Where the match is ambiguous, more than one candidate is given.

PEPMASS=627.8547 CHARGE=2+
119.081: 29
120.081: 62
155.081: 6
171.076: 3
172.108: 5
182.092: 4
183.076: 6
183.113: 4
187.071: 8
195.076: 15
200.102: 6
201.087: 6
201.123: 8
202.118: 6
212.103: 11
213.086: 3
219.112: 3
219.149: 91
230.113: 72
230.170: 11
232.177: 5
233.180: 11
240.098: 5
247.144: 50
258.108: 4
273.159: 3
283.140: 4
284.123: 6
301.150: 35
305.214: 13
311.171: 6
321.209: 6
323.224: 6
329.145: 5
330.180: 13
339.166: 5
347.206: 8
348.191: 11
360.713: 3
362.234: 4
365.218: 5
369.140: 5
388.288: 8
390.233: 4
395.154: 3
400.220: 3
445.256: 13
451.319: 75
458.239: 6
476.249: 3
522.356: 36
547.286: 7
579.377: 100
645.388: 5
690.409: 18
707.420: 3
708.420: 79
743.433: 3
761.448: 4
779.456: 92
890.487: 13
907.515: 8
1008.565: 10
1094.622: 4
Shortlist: {"FVTQAEGAK(+304.21)": 0.99}
PTMs: a TMTpro tag on K9; Elemental formula: C50[13C]7H92N12[15N]2O17; Calculated mass: 1253.6940 Da; Error: +0.6 ppm; Cleavages seen: 7 of 8; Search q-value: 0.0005; Protein's organism: Homo sapiens; Residues whose order the peaks leave open: F1-V2
Peaks accounted for: {"451.319": "y1", "522.356": "y2", "579.377": "y3", "708.420": "y4", "779.456": "y5", "390.233": "y5++", "907.515": "y6", "1008.565": "y7", "247.144": "b2", "348.191": "b3", "476.249": "b4", "547.286": "b5", "690.409": "y4-H2O", "761.448": "y5-H2O", "890.487": "y6-NH3", "445.256": "y6-H2O++", "330.180": "b3-H2O", "458.239": "b4-H2O", "219.149": "a2", "172.108": "int. QA-CO", "183.076": "int. AE-H2O", "183.113": "int. VT-H2O", "187.071": "int. EG", "200.102": "int. QA", "201.087": "int. AE", "201.123": "int. VT", "202.118": "int. TQ-CO", "212.103": "int. TQ-H2O", "230.113": "int. TQ", "240.098": "int. AEG-H2O", "258.108": "int. AEG", "283.140": "int. TQA-H2O", "301.150": "int. TQA", "329.145": "int. QAE", "400.220": "int. VTQA", "120.081": "immonium F", "305.214": "whole tag"}

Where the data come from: The sample was taken from Homo sapiens. Proteins were proteolysed with trypsin. The spectra come from Orbitrap Exploris 480, and fragmentation was by HCD.